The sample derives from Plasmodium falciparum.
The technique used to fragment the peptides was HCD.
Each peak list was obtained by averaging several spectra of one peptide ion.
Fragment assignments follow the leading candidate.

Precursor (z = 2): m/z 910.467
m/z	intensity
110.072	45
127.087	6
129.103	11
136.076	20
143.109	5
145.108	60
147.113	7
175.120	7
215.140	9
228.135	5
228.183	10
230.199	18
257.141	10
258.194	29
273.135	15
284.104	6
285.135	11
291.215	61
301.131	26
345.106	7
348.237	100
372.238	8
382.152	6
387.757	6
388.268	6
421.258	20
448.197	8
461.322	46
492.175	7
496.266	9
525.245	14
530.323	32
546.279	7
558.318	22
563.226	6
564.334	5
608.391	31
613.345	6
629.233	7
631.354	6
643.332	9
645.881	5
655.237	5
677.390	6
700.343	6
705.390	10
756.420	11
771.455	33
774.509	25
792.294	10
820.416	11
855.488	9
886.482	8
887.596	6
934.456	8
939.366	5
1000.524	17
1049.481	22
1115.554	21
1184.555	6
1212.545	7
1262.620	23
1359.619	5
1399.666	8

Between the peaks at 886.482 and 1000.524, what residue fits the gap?
They sit 114.042 apart, and that matches asparagine (N) (residue mass 114.043).

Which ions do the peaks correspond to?
y1 +K[+144.1021]: 291.215
y2 +G: 348.237
y3 +I: 461.322
y4 +F: 608.391
y5 +Y: 771.455
y6 +D: 886.482
y7 +N: 1000.524
y8 +D: 1115.554
y9 +F: 1262.620
y10^2 +H: 700.343
b1 +[+144.1021]-I: 258.194
b2 +Y: 421.258
b3 +H: 558.318
b4 +F: 705.390
b5 +D: 820.416
b6 +N: 934.456
b7 +D: 1049.481
b7^2: 525.245
b8 +Y: 1212.545
b9 +F: 1359.619
a1: 230.199
a3: 530.323
a4: 677.390
a8: 1184.555
internal HF-CO: 257.141
internal YH-CO: 273.135
internal HF: 285.135
internal YH: 301.131
internal DND: 345.106
internal YHF: 448.197
internal FDND: 492.175
internal YHFD: 563.226
immonium H: 110.072
immonium Y: 136.076
intact tag: 145.108

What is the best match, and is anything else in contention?
[+144.1021]-IYHFDNDYFIGK[+144.1021], 0.99